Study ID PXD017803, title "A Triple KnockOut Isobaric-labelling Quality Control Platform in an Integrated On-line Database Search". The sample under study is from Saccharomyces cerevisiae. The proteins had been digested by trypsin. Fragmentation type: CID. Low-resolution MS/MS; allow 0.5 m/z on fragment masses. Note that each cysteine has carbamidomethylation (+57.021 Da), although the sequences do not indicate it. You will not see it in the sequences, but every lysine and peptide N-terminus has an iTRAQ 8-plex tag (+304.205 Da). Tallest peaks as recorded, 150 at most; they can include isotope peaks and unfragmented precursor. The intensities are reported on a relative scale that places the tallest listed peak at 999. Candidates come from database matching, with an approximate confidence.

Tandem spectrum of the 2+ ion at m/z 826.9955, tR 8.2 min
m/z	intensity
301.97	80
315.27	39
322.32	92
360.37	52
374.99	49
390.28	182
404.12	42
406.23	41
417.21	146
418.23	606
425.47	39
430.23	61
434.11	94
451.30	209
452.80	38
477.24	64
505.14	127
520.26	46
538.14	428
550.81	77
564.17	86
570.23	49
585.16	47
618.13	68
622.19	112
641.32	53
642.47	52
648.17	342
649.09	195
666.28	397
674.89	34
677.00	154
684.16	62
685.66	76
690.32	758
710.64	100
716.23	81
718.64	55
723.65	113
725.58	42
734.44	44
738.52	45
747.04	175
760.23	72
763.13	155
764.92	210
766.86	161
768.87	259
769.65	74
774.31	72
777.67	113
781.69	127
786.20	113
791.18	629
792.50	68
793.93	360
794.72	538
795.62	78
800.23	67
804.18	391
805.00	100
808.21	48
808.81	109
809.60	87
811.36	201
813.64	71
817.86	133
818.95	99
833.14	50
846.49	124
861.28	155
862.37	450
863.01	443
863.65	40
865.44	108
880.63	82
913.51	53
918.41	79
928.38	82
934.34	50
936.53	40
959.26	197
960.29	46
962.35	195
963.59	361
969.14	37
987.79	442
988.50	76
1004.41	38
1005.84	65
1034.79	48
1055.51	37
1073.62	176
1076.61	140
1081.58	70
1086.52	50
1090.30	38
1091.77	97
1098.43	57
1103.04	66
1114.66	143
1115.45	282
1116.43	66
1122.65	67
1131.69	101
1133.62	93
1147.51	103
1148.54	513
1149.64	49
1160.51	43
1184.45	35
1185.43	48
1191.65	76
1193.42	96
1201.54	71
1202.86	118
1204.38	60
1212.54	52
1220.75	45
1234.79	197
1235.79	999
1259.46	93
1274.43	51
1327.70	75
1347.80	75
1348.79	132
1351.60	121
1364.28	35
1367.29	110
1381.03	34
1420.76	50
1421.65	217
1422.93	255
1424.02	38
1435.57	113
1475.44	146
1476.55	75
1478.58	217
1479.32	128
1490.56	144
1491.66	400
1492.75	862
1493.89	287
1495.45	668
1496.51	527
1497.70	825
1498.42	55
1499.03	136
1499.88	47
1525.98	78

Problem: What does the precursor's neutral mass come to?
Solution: M = (m/z − 1.00728) × 2 = 1651.976 Da.

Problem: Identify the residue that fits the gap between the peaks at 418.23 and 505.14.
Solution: The observed gap, 86.91, agrees with the residue mass of serine (S), 87.03.

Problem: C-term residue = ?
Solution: Lysine, K.

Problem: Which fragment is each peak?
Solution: a1 = 390.28, b1 = 418.23, y1-NH3 = 434.11, y1 = 451.30, a2 = 477.24, b2 = 505.14, y2-H2O = 520.26, y2 = 538.14, y3 = 666.28, b4 = 690.32, b5-NH3 = 774.31, b5 = 791.18, precursor-H2O^2 = 817.86, y5 = 862.37, y6 = 963.59, y7-H2O = 1073.62, y7 = 1091.77, b8-NH3 = 1098.43, b8 = 1115.45, b8 M+1 = 1116.43, y8 = 1148.54, y8 M+1 = 1149.64, y9 = 1235.79

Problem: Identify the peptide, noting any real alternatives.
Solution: LSGQTPVQSK
Assignment confidence: 0.99
Also possible: -

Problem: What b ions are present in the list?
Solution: b1, b2, b4, b5 and b8.

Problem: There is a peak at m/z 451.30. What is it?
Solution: m/z 451.30 is due to y1, that is, the last residue (K), charge 1+.